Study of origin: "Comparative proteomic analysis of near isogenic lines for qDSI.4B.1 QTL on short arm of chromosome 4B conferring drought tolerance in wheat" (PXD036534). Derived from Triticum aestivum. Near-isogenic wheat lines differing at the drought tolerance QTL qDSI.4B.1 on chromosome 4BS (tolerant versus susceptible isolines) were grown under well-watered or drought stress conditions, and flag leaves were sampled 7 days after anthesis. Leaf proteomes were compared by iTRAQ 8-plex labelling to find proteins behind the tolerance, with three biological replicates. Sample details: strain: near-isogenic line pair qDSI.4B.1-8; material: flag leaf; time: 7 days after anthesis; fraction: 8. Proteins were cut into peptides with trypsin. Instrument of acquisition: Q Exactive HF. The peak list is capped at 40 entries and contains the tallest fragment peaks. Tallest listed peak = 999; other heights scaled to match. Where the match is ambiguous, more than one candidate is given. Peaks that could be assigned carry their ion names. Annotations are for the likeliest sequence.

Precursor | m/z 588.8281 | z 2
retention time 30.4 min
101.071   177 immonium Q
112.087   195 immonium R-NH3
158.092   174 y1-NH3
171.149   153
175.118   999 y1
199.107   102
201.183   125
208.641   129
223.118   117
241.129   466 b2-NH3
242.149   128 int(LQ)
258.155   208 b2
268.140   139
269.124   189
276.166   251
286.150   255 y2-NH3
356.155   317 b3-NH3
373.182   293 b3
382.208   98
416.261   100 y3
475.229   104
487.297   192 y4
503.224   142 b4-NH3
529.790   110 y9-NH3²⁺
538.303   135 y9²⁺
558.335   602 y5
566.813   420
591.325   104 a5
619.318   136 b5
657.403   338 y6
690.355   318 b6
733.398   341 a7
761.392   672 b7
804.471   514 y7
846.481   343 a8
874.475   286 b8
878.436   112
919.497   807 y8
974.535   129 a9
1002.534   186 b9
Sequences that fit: {"TRDFVAALQR": "99%"}
Elemental formula: C51H85N17O15
Calculated monoisotopic mass: 1175.6411 Da
Precursor mass error: +0.5 ppm
Explained intensity: 82%
Bond coverage: 9 of 9
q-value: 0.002
Measured neutral mass: 1175.642 Da